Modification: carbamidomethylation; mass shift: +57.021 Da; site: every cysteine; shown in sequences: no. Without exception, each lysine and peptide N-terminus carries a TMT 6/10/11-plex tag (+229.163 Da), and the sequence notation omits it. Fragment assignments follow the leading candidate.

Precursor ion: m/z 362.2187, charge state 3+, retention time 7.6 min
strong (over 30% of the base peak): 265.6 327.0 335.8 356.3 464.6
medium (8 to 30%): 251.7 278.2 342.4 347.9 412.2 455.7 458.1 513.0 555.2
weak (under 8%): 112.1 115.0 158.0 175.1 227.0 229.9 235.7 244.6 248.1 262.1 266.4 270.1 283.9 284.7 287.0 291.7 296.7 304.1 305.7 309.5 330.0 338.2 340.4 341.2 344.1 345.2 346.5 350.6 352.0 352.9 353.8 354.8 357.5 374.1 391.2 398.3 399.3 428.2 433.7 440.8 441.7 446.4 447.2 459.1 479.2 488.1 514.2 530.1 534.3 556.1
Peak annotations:
* 175.1 = y1 +R
* 262.1 = y2 +S
* 458.1 = y4 +PV
* 555.2 = y5 +P
* 278.2 = y5++
* 374.1 = b2 +GS
* 530.1 = b3 +R
* 265.6 = b3++
* 412.2 = b6++ +PPV
* 455.7 = b7++ +S
* 344.1 = y3-NH3
* 513.0 = b3-NH3
* 459.1 = y4 iso1
* 514.2 = b3-NH3 iso1
* 556.1 = y5 iso1
Sequence: GSRPPVSR
Assignment confidence: 98%
Molecular formula: C43[13C]4H82N15[15N]O13
Theoretical neutral mass: 1083.6352 Da
Backbone bonds with an ion: 5 of 7
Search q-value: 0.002
From protein: Echinoderm microtubule-associated protein-like 5 (Eml5, Q8BQM8)
Species: Mus musculus
Precursor neutral mass: 1083.634 Da
Residues whose order the peaks leave open: G1-S2, P5-V6

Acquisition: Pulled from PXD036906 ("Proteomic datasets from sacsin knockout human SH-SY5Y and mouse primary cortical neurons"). Sample organism: Mus musculus. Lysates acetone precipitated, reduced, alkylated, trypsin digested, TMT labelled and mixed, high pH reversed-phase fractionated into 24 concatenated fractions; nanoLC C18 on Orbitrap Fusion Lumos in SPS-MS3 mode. The proteins underwent trypsin digestion. Fragment ions were generated by CID. Fragment masses are of low resolution, good to about 0.5 m/z.